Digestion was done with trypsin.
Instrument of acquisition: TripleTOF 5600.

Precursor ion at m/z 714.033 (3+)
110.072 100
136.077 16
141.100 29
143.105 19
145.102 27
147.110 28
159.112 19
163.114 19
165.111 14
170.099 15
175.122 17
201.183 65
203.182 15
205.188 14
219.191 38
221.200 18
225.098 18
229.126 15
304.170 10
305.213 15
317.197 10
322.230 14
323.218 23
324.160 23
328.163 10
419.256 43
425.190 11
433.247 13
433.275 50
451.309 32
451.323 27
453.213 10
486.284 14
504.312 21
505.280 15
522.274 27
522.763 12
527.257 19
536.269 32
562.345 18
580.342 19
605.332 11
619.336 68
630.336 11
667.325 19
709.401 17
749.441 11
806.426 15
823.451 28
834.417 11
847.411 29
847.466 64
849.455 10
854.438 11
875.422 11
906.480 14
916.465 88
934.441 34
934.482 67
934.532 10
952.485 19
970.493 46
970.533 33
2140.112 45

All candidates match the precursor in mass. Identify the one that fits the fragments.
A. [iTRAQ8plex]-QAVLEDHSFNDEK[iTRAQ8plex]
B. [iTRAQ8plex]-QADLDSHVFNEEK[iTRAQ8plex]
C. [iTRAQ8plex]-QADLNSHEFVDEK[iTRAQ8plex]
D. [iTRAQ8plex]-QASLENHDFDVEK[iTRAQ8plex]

[iTRAQ8plex]-QADLDSHVFNEEK[iTRAQ8plex] (B). Ion matches (b and y): 5 for A, 10 for B, 5 for C and 4 for D.

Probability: 99%
Ions assigned:
m/z 110.072: imm H
m/z 916.465: b6-H2O
m/z 619.336: b3
m/z 934.482: b6
m/z 847.466: b5
m/z 433.275: b1
m/z 970.533: y5
m/z 536.269: b7++
m/z 823.451: y4
m/z 451.323: y1
m/z 504.312: b2
m/z 527.257: b7-H2O++
m/z 562.345: y2-H2O
m/z 709.401: y3
m/z 806.426: y4-NH3
m/z 305.213: intact tag
m/z 854.438: y12++
m/z 453.213: internal LDSH